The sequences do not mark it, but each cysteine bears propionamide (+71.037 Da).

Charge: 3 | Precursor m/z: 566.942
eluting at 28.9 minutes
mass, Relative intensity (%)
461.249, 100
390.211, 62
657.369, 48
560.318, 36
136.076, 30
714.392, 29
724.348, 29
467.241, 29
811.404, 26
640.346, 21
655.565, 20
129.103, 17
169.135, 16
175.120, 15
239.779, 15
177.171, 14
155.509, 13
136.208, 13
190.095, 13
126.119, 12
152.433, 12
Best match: RFYEQM[Oxidation]NGPVAGASR 99%
Mods: oxidation on M6 | Explained intensity: 75% | Backbone bonds with an ion: 8 of 14 | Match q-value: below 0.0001 | Residues whose order the peaks leave open: R1-Y3, E4-Q5, M6-N7, G12-S14
What each peak is: y1 +R 175.120, y4 +GAS 390.211, y5 +A 461.249, y6 +V 560.318, y7 +P 657.369, y8 +G 714.392, b3 +RFY 467.241, b5 +EQ 724.348, y7-NH3 640.346, y9-NH3 811.404, imm. Y 136.076

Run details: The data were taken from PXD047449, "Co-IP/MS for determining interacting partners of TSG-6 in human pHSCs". The sample material stems from Homo sapiens. Conditions of this sample: material: primary hepatic stellate cells; treatment: recombinant His-tagged TSG-6; time: 2 h; extract: anti-His tag co-immunoprecipitation. Proteolysis was carried out with trypsin. Data were collected with HCD fragmentation on Orbitrap Fusion.